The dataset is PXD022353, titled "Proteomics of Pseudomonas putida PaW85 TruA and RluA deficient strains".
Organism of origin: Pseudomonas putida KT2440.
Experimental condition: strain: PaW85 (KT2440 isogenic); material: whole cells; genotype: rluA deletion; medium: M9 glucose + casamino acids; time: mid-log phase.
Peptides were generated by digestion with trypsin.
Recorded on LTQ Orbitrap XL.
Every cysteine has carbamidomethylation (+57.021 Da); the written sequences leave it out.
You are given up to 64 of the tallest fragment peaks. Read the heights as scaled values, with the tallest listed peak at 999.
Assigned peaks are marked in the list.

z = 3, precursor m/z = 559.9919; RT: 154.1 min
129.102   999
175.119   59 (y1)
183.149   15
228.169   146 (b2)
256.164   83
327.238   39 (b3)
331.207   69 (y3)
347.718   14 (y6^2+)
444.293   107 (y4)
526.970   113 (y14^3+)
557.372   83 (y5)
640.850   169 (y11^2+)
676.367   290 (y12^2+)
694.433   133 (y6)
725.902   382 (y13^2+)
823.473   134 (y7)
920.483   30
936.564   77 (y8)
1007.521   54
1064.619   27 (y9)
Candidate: VKVASEQLEHLLGVR
Chance of being right: 0.90
Runners-up: VKVTGEQLEHLLGVR [0.05]
The fragments do not clearly separate these candidates.
PTMs: none
Formula: C74H128N22O22
Calculated monoisotopic mass: 1676.9574 Da
Precursor error: -2.1 ppm
Cleavages seen: 12 of 14
Taxon: Pseudomonas putida
Order not shown by the fragments: S5-E6, G13-V14